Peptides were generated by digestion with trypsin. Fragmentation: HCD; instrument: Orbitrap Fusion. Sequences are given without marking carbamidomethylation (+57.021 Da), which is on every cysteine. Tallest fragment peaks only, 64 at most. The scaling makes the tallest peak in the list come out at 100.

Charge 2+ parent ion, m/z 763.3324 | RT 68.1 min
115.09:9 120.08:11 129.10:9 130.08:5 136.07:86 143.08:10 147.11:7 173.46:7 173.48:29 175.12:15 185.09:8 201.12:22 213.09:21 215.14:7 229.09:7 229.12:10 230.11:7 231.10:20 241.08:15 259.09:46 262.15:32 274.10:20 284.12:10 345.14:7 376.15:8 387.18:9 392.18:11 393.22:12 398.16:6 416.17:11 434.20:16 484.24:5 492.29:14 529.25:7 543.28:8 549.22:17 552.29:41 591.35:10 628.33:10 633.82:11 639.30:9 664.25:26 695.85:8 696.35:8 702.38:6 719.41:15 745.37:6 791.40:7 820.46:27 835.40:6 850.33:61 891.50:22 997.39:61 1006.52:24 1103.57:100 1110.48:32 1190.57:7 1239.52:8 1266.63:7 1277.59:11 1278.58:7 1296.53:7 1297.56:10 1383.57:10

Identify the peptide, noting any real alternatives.
#1 AASGELFWDDGDSR	confident, 99%

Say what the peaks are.
997.39 y8 | 850.33 y7 | 262.15 y2 | 1110.48 y9 | 664.25 y6 | 274.10 int SGE | 549.22 y5 | 434.20 y4 | 175.12 y1 | 120.08 F immonium | 416.17 b5 | 143.08 b2 | 1383.57 y12 | 115.09 a2 | 387.18 int SGEL | 1239.52 y10 | 529.25 b6 | 230.11 b3 | 345.14 int ASGE | 1296.53 y11 | 398.16 b5-H2O

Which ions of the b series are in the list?
b2, b3, b5 and b6.